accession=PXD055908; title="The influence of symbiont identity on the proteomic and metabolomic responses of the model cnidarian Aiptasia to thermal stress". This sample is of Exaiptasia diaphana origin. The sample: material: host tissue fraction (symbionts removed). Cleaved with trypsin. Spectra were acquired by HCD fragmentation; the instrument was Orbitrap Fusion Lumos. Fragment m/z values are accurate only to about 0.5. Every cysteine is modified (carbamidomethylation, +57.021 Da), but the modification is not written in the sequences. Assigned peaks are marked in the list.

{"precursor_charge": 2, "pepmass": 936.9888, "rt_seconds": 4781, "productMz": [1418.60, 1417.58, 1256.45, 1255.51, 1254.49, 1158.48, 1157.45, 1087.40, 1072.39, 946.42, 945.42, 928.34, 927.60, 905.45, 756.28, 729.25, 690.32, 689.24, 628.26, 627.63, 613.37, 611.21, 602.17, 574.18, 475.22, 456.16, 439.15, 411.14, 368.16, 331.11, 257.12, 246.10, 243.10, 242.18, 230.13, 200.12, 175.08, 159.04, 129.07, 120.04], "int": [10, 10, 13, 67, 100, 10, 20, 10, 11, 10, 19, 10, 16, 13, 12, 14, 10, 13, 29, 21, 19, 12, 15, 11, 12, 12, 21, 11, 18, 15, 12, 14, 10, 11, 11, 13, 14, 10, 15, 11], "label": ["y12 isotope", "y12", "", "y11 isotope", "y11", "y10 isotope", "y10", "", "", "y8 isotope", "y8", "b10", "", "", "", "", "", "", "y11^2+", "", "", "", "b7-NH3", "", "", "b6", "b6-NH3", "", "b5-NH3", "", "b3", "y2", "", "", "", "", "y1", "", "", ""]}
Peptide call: AANAGAYPPDLSLICLAR
Chance of being right: 90%
Could also be: -
Mods: only the fixed ones
Intensity explained: 57%
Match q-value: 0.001
Protein: Cytochrome c1, heme protein, mitochondrial (A0A913XGE4)
Observed mass: 1871.963 Da
Order taken from the database: A1-N3, A4-A6, P9-D10, L11-L16